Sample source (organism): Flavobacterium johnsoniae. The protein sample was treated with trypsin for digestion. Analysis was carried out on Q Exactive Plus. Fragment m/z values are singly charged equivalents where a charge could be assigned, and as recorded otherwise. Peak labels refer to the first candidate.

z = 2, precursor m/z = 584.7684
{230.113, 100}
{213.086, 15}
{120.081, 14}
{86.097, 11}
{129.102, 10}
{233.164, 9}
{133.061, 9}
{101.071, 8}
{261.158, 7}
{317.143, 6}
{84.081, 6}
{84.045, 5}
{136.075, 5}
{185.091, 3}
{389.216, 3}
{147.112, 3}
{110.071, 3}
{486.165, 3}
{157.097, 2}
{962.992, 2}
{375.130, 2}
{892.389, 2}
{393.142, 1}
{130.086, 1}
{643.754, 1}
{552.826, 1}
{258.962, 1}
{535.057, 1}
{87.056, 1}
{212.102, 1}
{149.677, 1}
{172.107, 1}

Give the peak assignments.
230.113: y2
213.086: y2-NH3
120.081: Imm-F
86.097: Imm-L/I
233.164: a2
133.061: y1
101.071: Imm-Q
261.158: b2
317.143: y3
84.045: Imm-Q-NH3
185.091: SP internal
389.216: b3
157.097: SP-CO internal
393.142: GTSM[Oxidation] internal
87.056: Imm-N
212.102: y2-H2O

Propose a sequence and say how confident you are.
#1 FLQGTSM[Oxidation]ASPN (confidence 0.99)

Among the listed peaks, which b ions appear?
b2 and b3.

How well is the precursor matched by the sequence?
The m/z should be 584.7688 in theory, so the error is -0.7 ppm.

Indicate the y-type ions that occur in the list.
y1, y2 and y3.